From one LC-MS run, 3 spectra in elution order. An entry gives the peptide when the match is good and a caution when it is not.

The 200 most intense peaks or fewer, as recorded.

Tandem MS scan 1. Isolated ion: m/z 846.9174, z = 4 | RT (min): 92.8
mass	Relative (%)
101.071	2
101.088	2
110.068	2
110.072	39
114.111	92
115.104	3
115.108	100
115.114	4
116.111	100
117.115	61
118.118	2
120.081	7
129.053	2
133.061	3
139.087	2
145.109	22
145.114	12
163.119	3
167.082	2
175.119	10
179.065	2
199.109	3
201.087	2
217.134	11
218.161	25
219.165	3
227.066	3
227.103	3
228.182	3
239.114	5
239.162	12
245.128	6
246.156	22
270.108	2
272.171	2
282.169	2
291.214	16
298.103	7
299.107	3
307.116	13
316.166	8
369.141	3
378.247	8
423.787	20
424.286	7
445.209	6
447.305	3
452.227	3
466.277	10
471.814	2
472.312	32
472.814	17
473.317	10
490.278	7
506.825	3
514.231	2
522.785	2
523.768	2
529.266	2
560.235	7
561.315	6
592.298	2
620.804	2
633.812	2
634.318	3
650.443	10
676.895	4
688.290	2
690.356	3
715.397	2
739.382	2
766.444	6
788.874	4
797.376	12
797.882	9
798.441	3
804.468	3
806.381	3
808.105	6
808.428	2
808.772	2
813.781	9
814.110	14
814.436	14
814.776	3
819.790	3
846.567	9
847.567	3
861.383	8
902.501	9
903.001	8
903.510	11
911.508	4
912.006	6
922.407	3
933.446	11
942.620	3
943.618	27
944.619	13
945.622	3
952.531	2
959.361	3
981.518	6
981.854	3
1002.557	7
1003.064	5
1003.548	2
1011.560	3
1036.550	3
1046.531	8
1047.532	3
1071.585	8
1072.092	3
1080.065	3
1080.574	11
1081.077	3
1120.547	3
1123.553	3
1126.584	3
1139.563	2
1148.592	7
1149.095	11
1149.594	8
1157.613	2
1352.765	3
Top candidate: [+144.1021]-TPFAEDQLHT[+79.9663]VPERSPENS[+79.9663]PPVK[+144.1021]SK[+144.1021] at M+2
Conf.: more likely than not
Close rivals: [+144.1021]-TPFAEDQLHTVPERS[+79.9663]PENS[+79.9663]PPVK[+144.1021]SK[+144.1021] at M+2 (less likely)
Same sequence; the site is what is uncertain.
From protein: Protein Shroom3 (Shroom3, Q9QXN0); Measured neutral mass: 3383.640 Da (M+2 peak)
Explained peaks, taking the likeliest candidate:
imm(Q)	101.071
imm(H)	110.072
reporter ion	114.111
reporter ion	115.104
reporter ion	115.108
reporter ion	115.114
reporter ion	116.111
reporter ion	117.115
reporter ion 13C	118.118
imm(F)	120.081
whole tag	145.109
int. PE-CO	199.109
int. AE	201.087
int. PF-CO	217.134
a1	218.161
a1 13C	219.165
int. PE	227.103
int. PF	245.128
b1	246.156
y1	291.214
int. PFA	316.166
y2	378.247
y5(2+)	423.787
y5(2+) 13C	424.286
int. PFAE	445.209
y6(2+)	472.312
y6(2+) 13C	472.814
y6(2+) 13C2	473.317
b3	490.278
y7-H3PO4(2+)	506.825
int. PFAED	560.235
b4	561.315
b9(2+)	592.298
b10-H3PO4(2+)	633.812
b10-H3PO4(2+) 13C	634.318
y3	650.443
y10-H3PO4(2+)	676.895
int. PFAEDQ	688.290
b5	690.356
y14-H3PO4(2+)	911.508
y14-H3PO4(2+) 13C	912.006
b7	933.446
y6	943.618
y6 13C	944.619
y6 13C2	945.622
b8	1046.531
b8 13C	1047.532
y10-H3PO4	1352.765

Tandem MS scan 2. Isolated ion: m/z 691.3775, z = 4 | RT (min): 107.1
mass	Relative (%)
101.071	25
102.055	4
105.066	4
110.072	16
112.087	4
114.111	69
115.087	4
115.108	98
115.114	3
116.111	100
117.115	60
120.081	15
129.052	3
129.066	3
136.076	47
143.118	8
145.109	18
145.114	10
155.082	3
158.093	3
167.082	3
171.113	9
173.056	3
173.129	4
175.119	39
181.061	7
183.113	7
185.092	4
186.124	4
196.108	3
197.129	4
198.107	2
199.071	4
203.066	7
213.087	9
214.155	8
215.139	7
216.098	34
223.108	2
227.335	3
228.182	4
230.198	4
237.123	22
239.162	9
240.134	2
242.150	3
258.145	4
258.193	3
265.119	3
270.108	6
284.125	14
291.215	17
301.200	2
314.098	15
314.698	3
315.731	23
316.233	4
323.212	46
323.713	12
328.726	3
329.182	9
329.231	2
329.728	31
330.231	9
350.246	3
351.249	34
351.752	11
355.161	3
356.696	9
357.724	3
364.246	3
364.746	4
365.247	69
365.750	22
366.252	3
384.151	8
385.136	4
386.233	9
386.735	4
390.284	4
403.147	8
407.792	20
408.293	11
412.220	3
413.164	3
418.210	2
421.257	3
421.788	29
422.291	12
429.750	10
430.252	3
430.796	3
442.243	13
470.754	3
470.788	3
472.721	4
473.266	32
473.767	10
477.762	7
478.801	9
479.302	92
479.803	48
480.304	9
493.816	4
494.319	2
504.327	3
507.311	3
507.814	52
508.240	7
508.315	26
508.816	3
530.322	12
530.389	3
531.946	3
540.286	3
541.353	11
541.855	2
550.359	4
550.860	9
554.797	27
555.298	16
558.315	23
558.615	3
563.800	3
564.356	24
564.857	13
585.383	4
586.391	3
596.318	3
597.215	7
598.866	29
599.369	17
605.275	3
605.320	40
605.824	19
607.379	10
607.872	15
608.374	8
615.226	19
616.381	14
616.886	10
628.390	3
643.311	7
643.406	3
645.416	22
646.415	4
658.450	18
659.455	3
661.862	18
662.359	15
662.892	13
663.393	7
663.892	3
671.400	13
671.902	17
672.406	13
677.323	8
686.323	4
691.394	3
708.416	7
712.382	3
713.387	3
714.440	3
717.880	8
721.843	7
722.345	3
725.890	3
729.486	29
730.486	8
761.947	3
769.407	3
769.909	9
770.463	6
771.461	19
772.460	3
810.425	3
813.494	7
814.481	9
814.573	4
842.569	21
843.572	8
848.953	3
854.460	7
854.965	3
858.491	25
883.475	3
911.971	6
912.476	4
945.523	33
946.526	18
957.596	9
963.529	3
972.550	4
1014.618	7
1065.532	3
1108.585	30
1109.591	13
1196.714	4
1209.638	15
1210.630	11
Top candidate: [+144.1021]-LK[+144.1021]QALNGLSQLTYSSGS[+79.9663]PTK[+144.1021]R at M+1
Conf.: highly likely
Calculated monoisotopic mass: 2760.4901 Da; Matched intensity: 59%; Backbone bonds with an ion: 8 of 20; From protein: Uveal autoantigen with coiled-coil domains and ankyrin repeats (Uaca, Q8CGB3); Measured neutral mass: 2761.481 Da (M+1 peak); Order not fixed by the main ion series: N6-S9, Q10-S17, P18-K20
Explained peaks:
imm(Q)	101.071
imm(R-NH3)	112.087
reporter ion	114.111
reporter ion	115.108
reporter ion	115.114
reporter ion	116.111
reporter ion	117.115
imm(Y)	136.076
int. GL-CO	143.118
whole tag	145.109
y1-NH3	158.093
int. GL	171.113
y1	175.119
int. LT-H2O	197.129
int. QL-CO	214.155
int. LT	215.139
int. SQ	216.098
a1	230.198
int. TY-CO	237.123
int. GLS-H2O	240.134
int. QL	242.150
int. GLS	258.145
b1	258.193
int. TY	265.119
y4-NH3(2+)	314.698
y4(2+)	323.212
y4(2+) 13C	323.713
int. LSQ	329.182
b3(2+)	329.728
b3(2+) 13C	330.231
y5-H3PO4(2+)	357.724
b4(2+)	365.247
b4(2+) 13C	365.750
b4(2+) 13C2	366.252
y6-H3PO4(2+)	386.233
y6-H3PO4(2+) 13C	386.735
b5(2+)	421.788
b5(2+) 13C	422.291
y7-H3PO4(2+)	429.750
y7-H3PO4(2+) 13C	430.252
y8-H3PO4(2+)	473.266
y8-H3PO4(2+) 13C	473.767
b2	530.389
y9-H3PO4(2+)	554.797
y9-H3PO4(2+) 13C	555.298
int. K[+144.1021]QAL	585.383
int. K[+144.1021]QAL 13C	586.391
b9-NH3(2+)	598.866
b9-NH3(2+) 13C	599.369
y10-H3PO4(2+)	605.320
y10-H3PO4(2+) 13C	605.824
b9(2+)	607.379
y4-NH3	628.390
y4	645.416
y4 13C	646.415
b3	658.450
b3 13C	659.455
y11-H3PO4(2+)	661.862
y11-H3PO4(2+) 13C	662.359
b10-NH3(2+)	662.892
b10-NH3(2+) 13C	663.393
b10-NH3(2+) 13C2	663.892
y5-H3PO4	714.440
y12-H3PO4(2+)	725.890
b4	729.486
b4 13C	730.486
y13-H3PO4(2+)	769.407
y13-H3PO4(2+) 13C	769.909
y6-H3PO4	771.461
y6-H3PO4 13C	772.460
a5	814.573
b5	842.569
b5 13C	843.572
y15-H3PO4(2+)	854.460
y15-H3PO4(2+) 13C	854.965
y7-H3PO4	858.491
y8-H3PO4	945.523
y8-H3PO4 13C	946.526
y9-H3PO4	1108.585
y9-H3PO4 13C	1109.591
b9-NH3	1196.714
y10-H3PO4	1209.638

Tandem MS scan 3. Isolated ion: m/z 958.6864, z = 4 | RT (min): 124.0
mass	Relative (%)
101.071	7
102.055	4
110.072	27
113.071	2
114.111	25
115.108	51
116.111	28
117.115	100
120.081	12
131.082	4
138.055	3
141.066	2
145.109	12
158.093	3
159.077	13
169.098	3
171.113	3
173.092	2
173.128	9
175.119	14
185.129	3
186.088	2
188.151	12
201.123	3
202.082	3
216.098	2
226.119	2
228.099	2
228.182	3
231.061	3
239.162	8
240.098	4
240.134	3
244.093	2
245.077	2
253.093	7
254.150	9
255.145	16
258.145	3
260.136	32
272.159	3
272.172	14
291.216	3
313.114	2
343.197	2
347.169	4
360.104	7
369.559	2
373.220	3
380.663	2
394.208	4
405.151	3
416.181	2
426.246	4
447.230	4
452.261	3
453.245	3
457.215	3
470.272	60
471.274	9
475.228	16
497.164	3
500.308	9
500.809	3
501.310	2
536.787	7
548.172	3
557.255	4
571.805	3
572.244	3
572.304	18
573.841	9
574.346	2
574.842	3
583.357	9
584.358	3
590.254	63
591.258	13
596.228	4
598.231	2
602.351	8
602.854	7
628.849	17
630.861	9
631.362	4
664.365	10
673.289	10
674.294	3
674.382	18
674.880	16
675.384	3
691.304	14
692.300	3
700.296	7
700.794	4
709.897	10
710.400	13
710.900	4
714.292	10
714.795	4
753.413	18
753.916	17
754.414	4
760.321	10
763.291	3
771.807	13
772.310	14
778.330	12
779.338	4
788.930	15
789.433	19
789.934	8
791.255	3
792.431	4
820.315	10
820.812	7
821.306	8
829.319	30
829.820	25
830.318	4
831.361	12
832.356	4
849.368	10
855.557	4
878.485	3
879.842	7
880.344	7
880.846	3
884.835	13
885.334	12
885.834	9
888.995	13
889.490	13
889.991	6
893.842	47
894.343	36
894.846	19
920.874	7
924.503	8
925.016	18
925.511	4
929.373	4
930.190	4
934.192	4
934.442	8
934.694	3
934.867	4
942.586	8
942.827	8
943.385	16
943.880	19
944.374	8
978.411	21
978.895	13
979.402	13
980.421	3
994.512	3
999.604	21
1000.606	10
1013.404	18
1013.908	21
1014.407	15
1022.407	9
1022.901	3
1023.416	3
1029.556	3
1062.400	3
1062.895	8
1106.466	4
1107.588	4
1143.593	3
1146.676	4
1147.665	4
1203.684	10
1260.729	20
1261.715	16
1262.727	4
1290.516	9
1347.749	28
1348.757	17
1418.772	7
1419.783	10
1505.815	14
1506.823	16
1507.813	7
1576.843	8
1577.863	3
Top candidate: [+144.1021]-DSQDTSAEQS[+79.9663]DHDDEVASLASASGGFGSK[+144.1021]IPTPR at M+1
Conf.: almost certain
Calculated monoisotopic mass: 3829.7159 Da; Matched intensity: 79%; Backbone bonds with an ion: 28 of 33; From protein: Enhancer of mRNA-decapping protein 4 (Edc4, Q3UJB9); Measured neutral mass: 3830.716 Da (M+1 peak); Order not fixed by the main ion series: S10-H12, D13-E15, S18-L19
Explained peaks:
imm(Q)	101.071
imm(E)	102.055
imm(H)	110.072
reporter ion	114.111
reporter ion	115.108
reporter ion	116.111
reporter ion	117.115
imm(F)	120.081
int. SA-CO	131.082
int. SA-H2O	141.066
whole tag	145.109
y1-NH3	158.093
int. SA	159.077
int. VA	171.113
int. SL-CO	173.128
y1	175.119
int. LA	185.129
int. SL	201.123
int. SGG	202.082
int. SQ	216.098
int. DD	231.061
int. VAS-H2O	240.134
int. QD	244.093
int. DE	245.077
int. DH	253.093
int. ASL-H2O	254.150
y2-NH3	255.145
int. VAS	258.145
b1	260.136
int. ASL	272.159
y2	272.172
int. ASLA	343.197
b2	347.169
int. DDE	360.104
y3	373.220
int. SAEQ	416.181
a3	447.230
y4-H2O	452.261
y4-NH3	453.245
b3-H2O	457.215
y4	470.272
y4 13C	471.274
b3	475.228
int. HDDE	497.164
y8(2+)	500.308
y8(2+) 13C	500.809
y8(2+) 13C2	501.310
b4-H2O	572.244
y9(2+)	573.841
y9(2+) 13C	574.346
y9(2+) 13C2	574.842
y5	583.357
y5 13C	584.358
b4	590.254
b4 13C	591.258
y10(2+)	602.351
y10(2+) 13C	602.854
y11(2+)	630.861
y11(2+) 13C	631.362
b5-H2O	673.289
b5-H2O 13C	674.294
y12(2+)	674.382
y12(2+) 13C	674.880
y12(2+) 13C2	675.384
b5	691.304
y13(2+)	709.897
y13(2+) 13C	710.400
y13(2+) 13C2	710.900
b12-H3PO4(2+)	714.292
b12-H3PO4(2+) 13C	714.795
y14(2+)	753.413
y14(2+) 13C	753.916
y14(2+) 13C2	754.414
b6-H2O	760.321
b12(2+)	763.291
b13-H3PO4(2+)	771.807
b13-H3PO4(2+) 13C	772.310
b6	778.330
b6 13C	779.338
y15(2+)	788.930
y15(2+) 13C	789.433
y15(2+) 13C2	789.934
b14-H3PO4(2+)	829.319
b14-H3PO4(2+) 13C	829.820
b14-H3PO4(2+) 13C2	830.318
b7-H2O	831.361
b7	849.368
y6	855.557
y17(2+)	888.995
y17(2+) 13C	889.490
y17(2+) 13C2	889.991
b15-H3PO4(2+)	893.842
b15-H3PO4(2+) 13C	894.343
b15-H3PO4(2+) 13C2	894.846
y18(2+)	924.503
y7	942.586
b15(2+)	942.827
b16-H3PO4(2+)	943.385
b16-H3PO4(2+) 13C	943.880
b16-H3PO4(2+) 13C2	944.374
b8	978.411
b17-H3PO4(2+)	978.895
b17-H3PO4(2+) 13C	979.402
y8	999.604
y8 13C	1000.606
b18-H3PO4(2+)	1022.407
b18-H3PO4(2+) 13C	1022.901
y20-H2O(2+)	1029.556
b18-H2O(2+)	1062.400
b18-NH3(2+)	1062.895
b9	1106.466
y9	1146.676
y10	1203.684
y11	1260.729
b11-H3PO4	1290.516
y12	1347.749
y12 13C	1348.757
y13	1418.772
y13 13C	1419.783
y14	1505.815
y14 13C	1506.823
y15	1576.843

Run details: This sample is of Mus musculus origin. Sample details: material: primary astrocytes; extract: singly phosphorylated peptides; fraction: 2. Proteins were subjected to digestion with trypsin. Mass spectrometer used: Q Exactive.